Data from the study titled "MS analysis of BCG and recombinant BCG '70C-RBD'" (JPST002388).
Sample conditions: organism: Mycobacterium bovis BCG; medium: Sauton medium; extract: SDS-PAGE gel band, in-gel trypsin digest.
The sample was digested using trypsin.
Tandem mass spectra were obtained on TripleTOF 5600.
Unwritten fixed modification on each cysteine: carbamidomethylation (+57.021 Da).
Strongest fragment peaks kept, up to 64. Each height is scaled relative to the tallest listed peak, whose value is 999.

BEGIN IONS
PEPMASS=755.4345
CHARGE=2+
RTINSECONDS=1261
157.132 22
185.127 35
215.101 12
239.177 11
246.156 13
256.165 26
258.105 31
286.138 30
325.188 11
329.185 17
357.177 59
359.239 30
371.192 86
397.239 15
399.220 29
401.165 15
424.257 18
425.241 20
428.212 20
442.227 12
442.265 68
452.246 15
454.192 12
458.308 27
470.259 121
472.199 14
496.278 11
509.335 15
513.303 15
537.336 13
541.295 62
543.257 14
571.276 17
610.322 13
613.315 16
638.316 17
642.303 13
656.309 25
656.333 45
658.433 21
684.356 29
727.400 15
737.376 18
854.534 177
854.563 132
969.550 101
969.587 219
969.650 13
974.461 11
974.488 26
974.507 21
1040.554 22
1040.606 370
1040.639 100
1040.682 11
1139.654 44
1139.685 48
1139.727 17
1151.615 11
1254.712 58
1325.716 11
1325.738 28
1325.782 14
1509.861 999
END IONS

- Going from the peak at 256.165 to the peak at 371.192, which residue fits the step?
  The two peaks differ by 115.027; this matches aspartate (D), residue mass 115.027.

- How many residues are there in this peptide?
  15 residues in total.

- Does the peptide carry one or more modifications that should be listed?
  No, none to report.

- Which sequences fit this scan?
  1. LAADVADVPTVVIAR (confidence 99%)

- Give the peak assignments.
  157.132 -> a2 | 185.127 -> b2 | 215.101 -> internal DV | 246.156 -> y2 | 256.165 -> b3 | 286.138 -> internal ADV | 357.177 -> internal AADV | 359.239 -> y3 | 371.192 -> b4 | 401.165 -> internal DVAD | 442.265 -> a5 | 452.246 -> b5-H2O | 458.308 -> y4 | 470.259 -> b5 | 513.303 -> a6 | 541.295 -> b6 | 638.316 -> b7-H2O | 656.333 -> b7 | 658.433 -> y6 | 737.376 -> b8-H2O | 854.534 -> y8 | 969.587 -> y9 | 1040.606 -> y10 | 1139.685 -> y11 | 1151.615 -> b12 | 1254.712 -> y12 | 1325.738 -> y13 | 1509.861 -> parent

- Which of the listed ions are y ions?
  y2, y3, y4, y6, y8, y9, y10, y11, y12 and y13.

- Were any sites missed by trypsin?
  The peptide contains none.